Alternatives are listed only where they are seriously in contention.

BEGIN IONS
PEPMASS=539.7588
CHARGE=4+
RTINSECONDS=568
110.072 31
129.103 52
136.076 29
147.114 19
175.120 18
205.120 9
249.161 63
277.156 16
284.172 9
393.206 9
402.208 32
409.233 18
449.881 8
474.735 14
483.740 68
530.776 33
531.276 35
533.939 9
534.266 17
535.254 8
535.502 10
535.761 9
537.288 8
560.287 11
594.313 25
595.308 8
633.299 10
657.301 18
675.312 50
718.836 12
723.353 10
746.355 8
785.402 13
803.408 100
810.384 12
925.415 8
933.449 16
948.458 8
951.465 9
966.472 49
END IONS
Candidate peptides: {"TGTHSVHGGIFHDSEGGAPHR": "90%"}
Modifications: none | Monoisotopic mass: 2154.9944 Da | Error: +5.4 ppm | Bond coverage: 8 of 20 | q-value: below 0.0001 | Organism: Nitratidesulfovibrio vulgaris | Neutral mass: 2155.006 Da | Order not shown by the fragments: T1-H7, G8-H12, G17-A18, P19-H20
Marked peaks: y1 (175.120), y3 (409.233), y3(2+) (205.120), y5 (537.288), y6 (594.313), y7 (723.353), y8 (810.384), y9 (925.415), y14(2+) (718.836), precursor-18(4+) (535.254), precursor-17(4+) (535.502), immonium H (110.072)

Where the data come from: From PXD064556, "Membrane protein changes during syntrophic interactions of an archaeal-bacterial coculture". Organisms in this study: Nitratidesulfovibrio vulgaris str. Hildenborough and Methanococcus maripaludis S2. Digestion was done with trypsin. The instrument in this experiment was Orbitrap Exploris 480; ions were fragmented by HCD.